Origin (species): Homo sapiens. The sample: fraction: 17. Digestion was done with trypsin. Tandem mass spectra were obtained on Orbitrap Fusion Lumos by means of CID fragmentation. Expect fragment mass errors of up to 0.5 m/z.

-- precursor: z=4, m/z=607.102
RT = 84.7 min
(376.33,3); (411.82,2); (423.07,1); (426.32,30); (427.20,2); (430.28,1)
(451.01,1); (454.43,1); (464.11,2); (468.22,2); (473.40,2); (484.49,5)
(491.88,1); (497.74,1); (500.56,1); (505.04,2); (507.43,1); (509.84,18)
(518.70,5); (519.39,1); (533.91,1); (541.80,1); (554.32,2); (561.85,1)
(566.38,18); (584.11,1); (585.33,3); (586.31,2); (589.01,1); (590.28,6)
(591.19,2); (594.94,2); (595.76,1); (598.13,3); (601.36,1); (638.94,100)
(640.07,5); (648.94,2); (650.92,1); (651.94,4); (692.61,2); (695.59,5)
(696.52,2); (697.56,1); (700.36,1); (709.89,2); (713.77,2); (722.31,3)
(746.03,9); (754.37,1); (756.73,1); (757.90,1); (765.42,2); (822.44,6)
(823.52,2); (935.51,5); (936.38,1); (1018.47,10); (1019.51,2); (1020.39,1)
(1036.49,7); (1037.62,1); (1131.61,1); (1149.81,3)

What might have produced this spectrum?
[TMT6plex]-GWEYGITIPPDHK[TMT6plex]PK[TMT6plex]
P(correct): 99%

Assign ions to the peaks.
638.94 -> y7(2+); 426.32 -> y7(3+); 566.38 -> b8-18(2+); 509.84 -> b7-18(2+); 1018.47 -> b7-18; 746.03 -> y9(2+); 1036.49 -> b7; 822.44 -> b5; 695.59 -> y8(2+); 484.49 -> y4(2+); 935.51 -> b6; 376.33 -> y1; 765.42 -> b4; 1019.51 -> b7-18 iso1; 823.52 -> b5 iso1; 936.38 -> b6 iso1; 1037.62 -> b7 iso1

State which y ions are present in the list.
y1, y4, y7, y8 and y9.